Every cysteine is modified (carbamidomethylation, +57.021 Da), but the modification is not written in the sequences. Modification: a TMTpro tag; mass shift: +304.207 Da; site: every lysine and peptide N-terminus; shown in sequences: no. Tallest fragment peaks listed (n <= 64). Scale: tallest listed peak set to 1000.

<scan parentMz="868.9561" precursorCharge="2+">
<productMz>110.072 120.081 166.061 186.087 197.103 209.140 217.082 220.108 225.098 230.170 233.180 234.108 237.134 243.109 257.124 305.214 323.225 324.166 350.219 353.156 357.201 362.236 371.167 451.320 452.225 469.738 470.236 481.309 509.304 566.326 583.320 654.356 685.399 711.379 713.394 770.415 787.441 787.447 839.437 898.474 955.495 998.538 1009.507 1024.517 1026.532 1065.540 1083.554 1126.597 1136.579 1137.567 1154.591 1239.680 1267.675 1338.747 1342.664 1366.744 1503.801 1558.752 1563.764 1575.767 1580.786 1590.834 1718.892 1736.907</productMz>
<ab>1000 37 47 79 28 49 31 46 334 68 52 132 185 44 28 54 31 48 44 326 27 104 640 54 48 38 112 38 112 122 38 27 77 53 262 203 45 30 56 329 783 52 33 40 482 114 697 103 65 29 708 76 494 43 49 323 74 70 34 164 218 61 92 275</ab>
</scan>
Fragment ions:
110.072 → immonium H
120.081 → immonium F
186.087 → GQ internal
197.103 → HS-CO internal
209.140 → VH-CO internal
217.082 → y2-NH3
225.098 → HS internal
234.108 → y2
237.134 → VH internal
243.109 → GQG internal
257.124 → QGA internal
305.214 → whole tag
324.166 → VHS internal
350.219 → LVH internal
353.156 → y3-H2O
362.236 → b1
371.167 → y3
452.225 → y4-H2O
470.236 → y4
481.309 → a2
509.304 → b2
566.326 → b3
583.320 → y5
654.356 → y6
685.399 → a4
711.379 → y7
713.394 → b4
770.415 → b5
839.437 → y9
898.474 → b6
955.495 → b7
998.538 → a8
1009.507 → b8-NH3
1024.517 → y11
1026.532 → b8
1065.540 → b9-H2O
1083.554 → b9
1126.597 → a10
1136.579 → b10-H2O
1137.567 → b10-NH3
1154.591 → b10
1239.680 → a11
1267.675 → b11
1338.747 → a12
1366.744 → b12
1503.801 → b13
1590.834 → b14
1736.907 → prec
First choice: GFGFGQGAGALVHSQ, 99%
Modified residues: only the fixed ones; Monoisotopic mass: 1735.8967 Da; Intensity explained: 90%; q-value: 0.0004; From protein: Cysteine and glycine-rich protein 1 (CSRP1, A0A9F5MVE3); Species: Python bivittatus; Precursor neutral mass: 1735.898 Da

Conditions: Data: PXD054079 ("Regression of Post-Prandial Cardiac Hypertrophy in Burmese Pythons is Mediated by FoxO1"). The origin of the sample is Python bivittatus. The sample was digested using trypsin. Instrument = Q Exactive HF-X. Where isotope peaks gave a fragment's charge, it was converted to its singly charged m/z.